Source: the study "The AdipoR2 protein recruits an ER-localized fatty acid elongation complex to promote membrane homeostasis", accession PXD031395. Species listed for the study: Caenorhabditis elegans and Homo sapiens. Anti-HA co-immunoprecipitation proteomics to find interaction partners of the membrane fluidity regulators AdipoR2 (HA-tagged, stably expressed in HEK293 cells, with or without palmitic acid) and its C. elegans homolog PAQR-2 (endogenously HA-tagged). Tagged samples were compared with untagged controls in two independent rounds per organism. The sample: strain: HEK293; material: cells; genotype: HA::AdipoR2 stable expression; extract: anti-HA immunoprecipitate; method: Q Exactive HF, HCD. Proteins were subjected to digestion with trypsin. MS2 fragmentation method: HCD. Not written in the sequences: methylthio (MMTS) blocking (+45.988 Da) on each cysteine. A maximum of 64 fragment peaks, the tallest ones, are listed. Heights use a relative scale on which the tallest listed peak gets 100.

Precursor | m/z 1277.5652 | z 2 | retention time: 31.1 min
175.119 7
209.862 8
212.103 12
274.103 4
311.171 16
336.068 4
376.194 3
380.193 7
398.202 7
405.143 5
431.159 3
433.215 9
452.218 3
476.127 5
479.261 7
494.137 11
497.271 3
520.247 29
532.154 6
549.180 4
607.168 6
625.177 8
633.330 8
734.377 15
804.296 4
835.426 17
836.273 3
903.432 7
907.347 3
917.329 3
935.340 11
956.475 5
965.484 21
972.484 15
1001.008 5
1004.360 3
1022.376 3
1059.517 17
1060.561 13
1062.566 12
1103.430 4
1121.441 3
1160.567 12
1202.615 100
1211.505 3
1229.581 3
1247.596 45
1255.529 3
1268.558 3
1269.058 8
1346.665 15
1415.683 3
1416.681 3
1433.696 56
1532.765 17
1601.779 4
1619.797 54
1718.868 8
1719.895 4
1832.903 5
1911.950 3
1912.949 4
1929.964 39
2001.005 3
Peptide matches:
#1 MSGECAPNVSVSVSTSHTTISGGGSR	firm, 99%
Chemical formula: C100H168N32O40S3 | Theoretical neutral mass: 2553.1258 Da | Cleavages seen: 20 of 25 | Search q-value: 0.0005 | Organism: Homo sapiens | Measured neutral mass: 2553.116 Da | Residues whose order the peaks leave open: M1-E4, G23-S25
Marked peaks:
175.12 → y1
376.19 → y4
433.22 → y5
520.25 → y6
633.33 → y7
734.38 → y8
835.43 → y9
972.48 → y10
1059.52 → y11
1160.57 → y12
1247.60 → y13
1346.67 → y14
1433.70 → y15
1532.77 → y16
1619.80 → y17
1718.87 → y18
1832.90 → y19
1929.96 → y20
965.48 → y20^2
2001.01 → y21
1001.01 → y21^2
405.14 → b4
625.18 → b6
836.27 → b8
935.34 → b9
1022.38 → b10
1121.44 → b11
1229.58 → y13-H2O
1415.68 → y15-H2O
1416.68 → y15-NH3
1601.78 → y17-H2O
1911.95 → y20-H2O
1912.95 → y20-NH3
956.48 → y20-H2O^2
607.17 → b6-H2O
917.33 → b9-H2O
1004.36 → b10-H2O
1103.43 → b11-H2O
907.35 → a9
1268.56 → precursor-H2O^2
1269.06 → precursor-NH3^2
212.10 → internal-PN
274.10 → internal-SGE
311.17 → internal-PNV
336.07 → internal-GEC
398.20 → internal-PNVS
497.27 → internal-PNVSV